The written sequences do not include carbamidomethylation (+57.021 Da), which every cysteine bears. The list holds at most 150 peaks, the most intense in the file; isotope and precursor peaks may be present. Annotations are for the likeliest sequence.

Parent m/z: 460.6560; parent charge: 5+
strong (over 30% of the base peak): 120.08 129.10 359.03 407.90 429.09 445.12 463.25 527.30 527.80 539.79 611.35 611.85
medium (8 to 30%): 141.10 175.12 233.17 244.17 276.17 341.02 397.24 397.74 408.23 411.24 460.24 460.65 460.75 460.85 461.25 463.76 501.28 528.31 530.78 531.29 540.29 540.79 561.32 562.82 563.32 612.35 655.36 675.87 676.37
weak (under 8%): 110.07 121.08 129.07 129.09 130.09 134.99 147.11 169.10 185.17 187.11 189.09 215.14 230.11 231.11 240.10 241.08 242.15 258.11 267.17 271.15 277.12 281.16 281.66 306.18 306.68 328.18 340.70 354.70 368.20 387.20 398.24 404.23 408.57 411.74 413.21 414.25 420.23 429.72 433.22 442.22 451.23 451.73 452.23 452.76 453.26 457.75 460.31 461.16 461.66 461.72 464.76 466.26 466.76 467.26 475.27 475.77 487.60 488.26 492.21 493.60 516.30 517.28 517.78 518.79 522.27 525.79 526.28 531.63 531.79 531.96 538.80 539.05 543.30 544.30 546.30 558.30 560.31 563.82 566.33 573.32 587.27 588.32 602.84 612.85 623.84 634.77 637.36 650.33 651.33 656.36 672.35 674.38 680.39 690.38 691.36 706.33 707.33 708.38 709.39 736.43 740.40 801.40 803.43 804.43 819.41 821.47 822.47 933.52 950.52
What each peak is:
  175.12 y1 +R
  404.23 y3 +QT
  501.28 y4 +P
  558.30 y5 +G
  655.36 y6 +P
  328.18 y6++
  463.25 y8++ +NR
  527.30 y9++ +K
  562.82 y10++ +A
  611.35 y11++ +P
  407.90 y11+++
  675.87 y12++ +E
  493.60 y13+++ +Q
  276.17 b2 +FK
  561.32 b4 +RE
  281.16 b4++
  708.38 b5 +F
  354.70 b5++
  821.47 b6 +I
  411.24 b6++
  475.27 b7++ +Q
  539.79 b8++ +E
  588.32 b9++ +P
  623.84 b10++ +A
  387.20 y3-NH3
  518.79 y9-NH3++
  602.84 y11-NH3++
  543.30 b4-H2O
  690.38 b5-H2O
  691.36 b5-NH3
  466.26 b7-H2O++
  466.76 b7-NH3++
  530.78 b8-H2O++
  680.39 a5
  460.65 parent^5
  141.10 PA-CO internal
  169.10 PA internal
  230.11 QT internal
  240.10 QE-H2O internal
  242.15 IQ internal
  258.11 QE internal
  271.15 NR internal
  277.12 EF internal
  408.23 RPGP internal
  414.25 KRE internal
  546.30 REFI internal
  120.08 F immonium
  121.08 F immonium M+1
  281.66 b4++ M+1
  411.74 b6++ M+1
  460.85 parent^5 M+1
  463.76 y8++ M+1
  467.26 b7-NH3++ M+1
  475.77 b7++ M+1
  527.80 y9++ M+1
  528.31 y9++ M+2
  540.29 b8++ M+1
  540.79 b8++ M+2
  563.32 y10++ M+1
  563.82 y10++ M+2
  611.85 y11++ M+1
  612.35 y11++ M+2
  612.85 y11++ M+3
  656.36 y6 M+1
  676.37 y12++ M+1
  709.39 b5 M+1
  822.47 b6 M+1
Best hit: FKREFIQEPAKNRPGPQTR
Chance of being right: 99%
Other candidates: n/a
Modifications: none; Formula: C102H163N33O28; Calculated monoisotopic mass: 2298.2345 Da; Mass error: +3.9 ppm; Matched intensity: 59%; Taxon: Homo sapiens; Neutral mass: 2298.244 Da

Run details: Sample source (organism): Homo sapiens. Enzymatic digestion was performed using trypsin. Acquired with HCD fragmentation.